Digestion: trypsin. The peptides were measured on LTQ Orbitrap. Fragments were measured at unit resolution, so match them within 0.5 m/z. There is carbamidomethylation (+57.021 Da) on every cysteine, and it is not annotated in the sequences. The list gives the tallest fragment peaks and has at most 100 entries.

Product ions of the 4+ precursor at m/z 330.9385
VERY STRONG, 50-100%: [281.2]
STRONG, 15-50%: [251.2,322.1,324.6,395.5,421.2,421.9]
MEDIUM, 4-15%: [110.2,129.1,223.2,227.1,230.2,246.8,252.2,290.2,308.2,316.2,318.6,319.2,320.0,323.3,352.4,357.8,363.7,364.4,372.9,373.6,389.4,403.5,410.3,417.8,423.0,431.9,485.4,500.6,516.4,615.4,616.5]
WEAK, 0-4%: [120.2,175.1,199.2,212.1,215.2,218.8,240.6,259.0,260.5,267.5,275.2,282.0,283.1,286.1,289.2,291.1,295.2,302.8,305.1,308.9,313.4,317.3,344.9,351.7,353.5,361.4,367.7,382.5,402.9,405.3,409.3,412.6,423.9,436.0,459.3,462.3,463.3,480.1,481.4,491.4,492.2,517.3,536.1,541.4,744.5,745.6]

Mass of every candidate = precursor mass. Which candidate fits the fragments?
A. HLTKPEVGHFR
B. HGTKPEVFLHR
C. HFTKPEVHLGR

The answer is HLTKPEVGHFR, option A.

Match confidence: near certain
Ion assignments:
  175.1 y1
  322.1 y2
  459.3 y3
  230.2 y3^2
  516.4 y4
  615.4 y5
  308.2 y5^2
  744.5 y6
  372.9 y6^2
  421.2 y7^2
  281.2 y7^3
  485.4 y8^2
  536.1 y9^2
  357.8 y9^3
  395.5 y10^3
  251.2 b2
  352.4 b3
  431.9 b8^2
  363.7 y6-18^2
  462.3 b4-18
  223.2 a2
  110.2 immonium H
  517.3 y4+i
  616.5 y5+i
  745.6 y6+i